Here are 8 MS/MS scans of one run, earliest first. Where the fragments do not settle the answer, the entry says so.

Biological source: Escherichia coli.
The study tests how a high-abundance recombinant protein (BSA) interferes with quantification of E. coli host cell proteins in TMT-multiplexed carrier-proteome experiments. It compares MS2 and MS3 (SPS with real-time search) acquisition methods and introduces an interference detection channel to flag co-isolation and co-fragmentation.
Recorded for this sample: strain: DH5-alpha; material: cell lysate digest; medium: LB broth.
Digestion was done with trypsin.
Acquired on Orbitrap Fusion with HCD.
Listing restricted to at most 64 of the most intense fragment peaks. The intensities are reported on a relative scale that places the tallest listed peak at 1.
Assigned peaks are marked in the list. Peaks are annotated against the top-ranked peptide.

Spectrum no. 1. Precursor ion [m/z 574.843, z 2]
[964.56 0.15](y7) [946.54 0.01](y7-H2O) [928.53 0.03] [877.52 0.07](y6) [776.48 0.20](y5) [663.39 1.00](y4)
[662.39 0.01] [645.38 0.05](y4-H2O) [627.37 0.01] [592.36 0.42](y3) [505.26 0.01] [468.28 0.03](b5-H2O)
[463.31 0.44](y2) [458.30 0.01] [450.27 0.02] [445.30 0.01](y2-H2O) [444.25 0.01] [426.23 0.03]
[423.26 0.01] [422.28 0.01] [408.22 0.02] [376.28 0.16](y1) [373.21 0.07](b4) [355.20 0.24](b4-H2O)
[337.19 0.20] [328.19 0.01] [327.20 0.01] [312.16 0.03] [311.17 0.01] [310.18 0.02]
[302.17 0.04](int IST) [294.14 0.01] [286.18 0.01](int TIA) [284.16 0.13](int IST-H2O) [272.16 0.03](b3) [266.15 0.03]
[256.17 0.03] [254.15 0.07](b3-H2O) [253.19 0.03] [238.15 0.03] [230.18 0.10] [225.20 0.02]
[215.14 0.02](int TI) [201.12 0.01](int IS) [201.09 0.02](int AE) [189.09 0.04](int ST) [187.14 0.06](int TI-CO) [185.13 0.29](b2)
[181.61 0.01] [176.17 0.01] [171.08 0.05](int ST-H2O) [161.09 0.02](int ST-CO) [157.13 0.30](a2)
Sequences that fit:
- AISTIAESK(tmt)	high, 99%
Modifications: a TMT 6/10/11-plex tag on K9
Matched intensity: 84%
Bond coverage: 7 of 8

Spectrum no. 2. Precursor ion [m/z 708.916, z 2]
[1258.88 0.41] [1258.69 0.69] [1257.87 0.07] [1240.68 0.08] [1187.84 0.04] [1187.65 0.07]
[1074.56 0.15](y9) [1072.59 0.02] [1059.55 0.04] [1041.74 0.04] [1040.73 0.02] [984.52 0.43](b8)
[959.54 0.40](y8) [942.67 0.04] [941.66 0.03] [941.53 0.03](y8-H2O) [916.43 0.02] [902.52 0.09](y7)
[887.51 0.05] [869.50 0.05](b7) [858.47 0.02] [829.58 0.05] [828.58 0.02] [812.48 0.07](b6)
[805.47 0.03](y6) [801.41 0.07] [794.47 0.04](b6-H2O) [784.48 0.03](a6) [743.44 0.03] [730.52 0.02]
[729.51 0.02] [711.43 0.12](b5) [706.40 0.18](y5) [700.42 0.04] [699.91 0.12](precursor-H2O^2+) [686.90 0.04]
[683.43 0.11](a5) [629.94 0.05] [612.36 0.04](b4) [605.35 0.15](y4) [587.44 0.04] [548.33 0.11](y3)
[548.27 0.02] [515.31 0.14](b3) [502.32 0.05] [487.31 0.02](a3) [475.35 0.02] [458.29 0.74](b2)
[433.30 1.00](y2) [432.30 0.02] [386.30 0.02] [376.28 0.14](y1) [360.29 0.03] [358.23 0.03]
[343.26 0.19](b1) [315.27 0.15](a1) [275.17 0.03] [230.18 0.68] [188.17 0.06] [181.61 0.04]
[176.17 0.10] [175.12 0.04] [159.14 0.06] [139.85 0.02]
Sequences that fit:
- (tmt)-LDGPVTGN(deam)GK(tmt)	high, 99%
Modifications: a TMT 6/10/11-plex tag on the N-terminus, deamidation on N8 and a TMT 6/10/11-plex tag on K10
Matched intensity: 58%
Bond coverage: 9 of 9

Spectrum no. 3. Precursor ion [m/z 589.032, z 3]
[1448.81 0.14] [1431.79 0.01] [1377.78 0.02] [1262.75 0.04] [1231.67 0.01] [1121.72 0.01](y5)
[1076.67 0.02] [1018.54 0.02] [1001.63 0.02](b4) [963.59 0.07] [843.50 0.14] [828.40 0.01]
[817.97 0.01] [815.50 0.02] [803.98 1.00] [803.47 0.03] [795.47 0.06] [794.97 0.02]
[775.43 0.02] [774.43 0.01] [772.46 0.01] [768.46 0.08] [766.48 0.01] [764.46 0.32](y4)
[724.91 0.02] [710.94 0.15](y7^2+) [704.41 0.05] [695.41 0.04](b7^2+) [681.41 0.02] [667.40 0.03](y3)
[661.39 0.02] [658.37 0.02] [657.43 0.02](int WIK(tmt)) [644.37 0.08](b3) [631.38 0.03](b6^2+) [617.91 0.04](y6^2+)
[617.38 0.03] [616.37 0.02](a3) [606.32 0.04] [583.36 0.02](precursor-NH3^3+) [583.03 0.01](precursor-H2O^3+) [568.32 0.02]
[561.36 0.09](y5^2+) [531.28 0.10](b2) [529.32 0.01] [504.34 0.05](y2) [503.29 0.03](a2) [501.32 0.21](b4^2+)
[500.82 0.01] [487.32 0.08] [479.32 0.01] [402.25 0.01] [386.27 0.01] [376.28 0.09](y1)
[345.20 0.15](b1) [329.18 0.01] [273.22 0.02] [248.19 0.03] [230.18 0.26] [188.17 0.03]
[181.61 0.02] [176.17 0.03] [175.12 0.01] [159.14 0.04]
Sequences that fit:
- (tmt)-DWIK(tmt)PYQK(tmt)	high, 99%
Modifications: a TMT 6/10/11-plex tag on the N-terminus, a TMT 6/10/11-plex tag on K4 and a TMT 6/10/11-plex tag on K8
Matched intensity: 37%
Bond coverage: 7 of 7
Peptide ends: one end was not made by the enzyme

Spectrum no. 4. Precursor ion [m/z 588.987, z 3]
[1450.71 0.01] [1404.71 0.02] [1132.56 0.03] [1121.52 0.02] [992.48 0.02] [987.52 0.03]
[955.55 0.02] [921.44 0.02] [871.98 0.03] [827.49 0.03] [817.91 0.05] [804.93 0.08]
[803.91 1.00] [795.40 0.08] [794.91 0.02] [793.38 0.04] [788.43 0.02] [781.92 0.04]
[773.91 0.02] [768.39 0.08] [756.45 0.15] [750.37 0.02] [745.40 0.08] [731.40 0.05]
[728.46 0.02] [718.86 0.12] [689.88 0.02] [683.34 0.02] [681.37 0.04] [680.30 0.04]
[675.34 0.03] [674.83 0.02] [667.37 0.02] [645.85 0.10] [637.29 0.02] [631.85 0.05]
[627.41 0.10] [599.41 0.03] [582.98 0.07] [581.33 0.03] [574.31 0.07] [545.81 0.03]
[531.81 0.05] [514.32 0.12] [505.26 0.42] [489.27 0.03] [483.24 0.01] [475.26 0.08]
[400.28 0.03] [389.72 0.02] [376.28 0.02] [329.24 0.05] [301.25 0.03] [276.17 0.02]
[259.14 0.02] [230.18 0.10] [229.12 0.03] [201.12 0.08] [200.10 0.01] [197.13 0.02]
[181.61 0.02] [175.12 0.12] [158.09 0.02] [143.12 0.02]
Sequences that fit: no confident match

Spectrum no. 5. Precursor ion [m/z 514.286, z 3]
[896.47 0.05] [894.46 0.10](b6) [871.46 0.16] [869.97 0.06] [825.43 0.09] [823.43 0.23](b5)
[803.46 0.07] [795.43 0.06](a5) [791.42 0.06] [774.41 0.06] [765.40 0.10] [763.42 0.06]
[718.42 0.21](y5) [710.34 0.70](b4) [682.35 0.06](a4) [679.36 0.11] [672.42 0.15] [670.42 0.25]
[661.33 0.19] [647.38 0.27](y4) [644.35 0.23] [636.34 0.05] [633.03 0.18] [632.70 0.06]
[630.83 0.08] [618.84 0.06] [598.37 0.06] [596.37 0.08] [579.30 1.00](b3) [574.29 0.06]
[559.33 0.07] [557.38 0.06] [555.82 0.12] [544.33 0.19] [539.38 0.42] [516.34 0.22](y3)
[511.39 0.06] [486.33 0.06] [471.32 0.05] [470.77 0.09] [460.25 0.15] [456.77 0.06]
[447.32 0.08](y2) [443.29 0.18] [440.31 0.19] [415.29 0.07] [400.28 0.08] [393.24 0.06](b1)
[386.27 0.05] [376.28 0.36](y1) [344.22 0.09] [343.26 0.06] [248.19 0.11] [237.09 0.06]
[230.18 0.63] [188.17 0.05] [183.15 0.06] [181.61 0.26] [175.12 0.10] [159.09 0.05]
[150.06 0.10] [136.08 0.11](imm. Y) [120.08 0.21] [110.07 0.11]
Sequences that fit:
- (tmt)-YADMLAMS(-h2o)AK(tmt)	fairly high, 90%
Modifications: a TMT 6/10/11-plex tag on the N-terminus, dehydration on S8 and a TMT 6/10/11-plex tag on K10
Matched intensity: 36%
Bond coverage: 8 of 9

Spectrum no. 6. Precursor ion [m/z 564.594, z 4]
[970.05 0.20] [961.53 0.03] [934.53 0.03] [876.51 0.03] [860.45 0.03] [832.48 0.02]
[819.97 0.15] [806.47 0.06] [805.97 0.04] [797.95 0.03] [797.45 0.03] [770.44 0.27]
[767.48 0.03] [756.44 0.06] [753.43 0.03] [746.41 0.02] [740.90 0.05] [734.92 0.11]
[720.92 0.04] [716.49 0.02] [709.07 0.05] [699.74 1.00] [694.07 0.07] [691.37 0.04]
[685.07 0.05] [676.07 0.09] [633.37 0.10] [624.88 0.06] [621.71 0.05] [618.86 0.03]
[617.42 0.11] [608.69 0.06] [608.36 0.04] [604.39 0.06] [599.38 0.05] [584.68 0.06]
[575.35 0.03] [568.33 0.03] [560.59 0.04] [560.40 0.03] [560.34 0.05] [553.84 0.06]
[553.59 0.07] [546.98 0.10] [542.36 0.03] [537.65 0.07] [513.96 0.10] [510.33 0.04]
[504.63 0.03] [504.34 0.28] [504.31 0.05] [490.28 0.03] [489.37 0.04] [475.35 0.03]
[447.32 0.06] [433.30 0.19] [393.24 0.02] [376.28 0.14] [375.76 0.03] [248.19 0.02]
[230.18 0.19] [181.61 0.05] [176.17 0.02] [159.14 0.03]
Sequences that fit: unidentified

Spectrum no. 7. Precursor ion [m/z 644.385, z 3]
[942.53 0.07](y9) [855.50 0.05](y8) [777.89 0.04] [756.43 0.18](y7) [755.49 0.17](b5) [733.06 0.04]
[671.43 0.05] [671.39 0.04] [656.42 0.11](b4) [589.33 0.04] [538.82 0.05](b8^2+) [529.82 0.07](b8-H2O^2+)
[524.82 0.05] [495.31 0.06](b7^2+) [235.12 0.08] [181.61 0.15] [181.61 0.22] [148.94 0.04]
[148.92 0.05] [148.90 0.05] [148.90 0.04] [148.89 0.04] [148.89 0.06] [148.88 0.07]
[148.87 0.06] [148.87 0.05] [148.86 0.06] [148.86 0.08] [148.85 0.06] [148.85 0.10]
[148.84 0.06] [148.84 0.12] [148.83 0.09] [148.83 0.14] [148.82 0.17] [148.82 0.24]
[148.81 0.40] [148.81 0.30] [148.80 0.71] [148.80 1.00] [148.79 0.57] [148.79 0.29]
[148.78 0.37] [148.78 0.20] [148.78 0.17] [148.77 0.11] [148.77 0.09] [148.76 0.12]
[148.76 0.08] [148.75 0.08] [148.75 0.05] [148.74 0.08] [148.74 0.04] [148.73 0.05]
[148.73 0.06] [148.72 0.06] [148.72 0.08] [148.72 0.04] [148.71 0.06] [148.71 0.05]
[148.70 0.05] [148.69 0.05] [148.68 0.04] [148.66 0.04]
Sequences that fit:
- (tmt)-LLAEVPHSVPAVTVNR	low, 40%
- something else	low, 60%

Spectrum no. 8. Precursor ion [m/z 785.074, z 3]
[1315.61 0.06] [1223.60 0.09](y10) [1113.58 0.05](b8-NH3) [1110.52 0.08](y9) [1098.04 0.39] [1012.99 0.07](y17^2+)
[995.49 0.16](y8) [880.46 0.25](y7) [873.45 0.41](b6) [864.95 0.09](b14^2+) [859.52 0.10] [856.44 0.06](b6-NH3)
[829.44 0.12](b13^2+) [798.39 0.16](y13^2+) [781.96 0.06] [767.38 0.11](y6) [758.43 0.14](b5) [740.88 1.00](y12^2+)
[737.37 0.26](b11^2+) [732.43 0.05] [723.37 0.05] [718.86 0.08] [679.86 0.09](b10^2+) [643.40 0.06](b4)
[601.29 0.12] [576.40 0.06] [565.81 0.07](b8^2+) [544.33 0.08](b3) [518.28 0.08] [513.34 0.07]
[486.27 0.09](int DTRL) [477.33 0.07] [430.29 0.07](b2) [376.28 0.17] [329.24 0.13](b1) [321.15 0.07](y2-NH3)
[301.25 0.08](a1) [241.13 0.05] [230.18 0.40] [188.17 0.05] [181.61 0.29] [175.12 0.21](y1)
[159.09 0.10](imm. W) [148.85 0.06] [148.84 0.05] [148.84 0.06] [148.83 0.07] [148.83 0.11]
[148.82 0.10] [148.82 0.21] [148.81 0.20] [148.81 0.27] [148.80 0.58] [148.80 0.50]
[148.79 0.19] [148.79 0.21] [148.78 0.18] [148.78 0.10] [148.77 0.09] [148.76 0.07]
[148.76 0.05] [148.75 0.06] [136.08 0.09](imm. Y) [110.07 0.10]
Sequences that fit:
- (tmt)-VTNVDDTRLDDIAAWTYR	high, 99%
Modifications: a TMT 6/10/11-plex tag on the N-terminus
Matched intensity: 44%
Bond coverage: 14 of 17
Peptide ends: one end was not made by the enzyme